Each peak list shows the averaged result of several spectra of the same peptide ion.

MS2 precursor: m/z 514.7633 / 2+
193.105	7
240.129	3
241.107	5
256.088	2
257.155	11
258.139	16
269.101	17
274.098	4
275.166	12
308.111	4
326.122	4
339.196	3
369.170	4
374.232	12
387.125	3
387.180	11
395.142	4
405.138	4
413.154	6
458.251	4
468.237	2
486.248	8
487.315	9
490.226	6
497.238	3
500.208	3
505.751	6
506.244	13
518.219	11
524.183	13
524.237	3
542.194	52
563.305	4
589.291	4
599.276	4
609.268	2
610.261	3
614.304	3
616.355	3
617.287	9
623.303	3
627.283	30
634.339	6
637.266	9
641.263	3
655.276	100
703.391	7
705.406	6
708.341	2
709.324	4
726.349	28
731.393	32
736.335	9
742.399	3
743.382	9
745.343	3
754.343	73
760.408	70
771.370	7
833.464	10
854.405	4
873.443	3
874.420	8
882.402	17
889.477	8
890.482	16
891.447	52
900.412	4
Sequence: HMGSELVQK 99%
PTMs: none; Formula: C43H73N13O14S; Share of listed intensity explained: 77%; Backbone bonds with an ion: 8 of 8; Stretches of unproven order: none
Ion assignments:
| m/z | ion |
|---|---|
| 241.107 | a2 |
| 256.088 | int. GSE-H2O |
| 257.155 | y2-H2O |
| 258.139 | y2-NH3 |
| 269.101 | b2 |
| 274.098 | int. GSE |
| 275.166 | y2 |
| 308.111 | b3-H2O |
| 326.122 | b3 |
| 374.232 | y3 |
| 387.180 | int. GSEL |
| 395.142 | b4-H2O |
| 405.138 | int. MGSE |
| 413.154 | b4 |
| 487.315 | y4 |
| 505.751 | precursor-H2O^2 |
| 506.244 | precursor-NH3^2 |
| 524.183 | b5-H2O |
| 542.194 | b5 |
| 616.355 | y5 |
| 627.283 | a6 |
| 637.266 | b6-H2O |
| 655.276 | b6 |
| 703.391 | y6 |
| 726.349 | a7 |
| 736.335 | b7-H2O |
| 742.399 | y7-H2O |
| 743.382 | y7-NH3 |
| 754.343 | b7 |
| 760.408 | y7 |
| 854.405 | a8 |
| 873.443 | y8-H2O |
| 874.420 | y8-NH3 |
| 882.402 | b8 |
| 891.447 | y8 |

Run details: The material is from Zea mays. Fragment ions were generated by CID.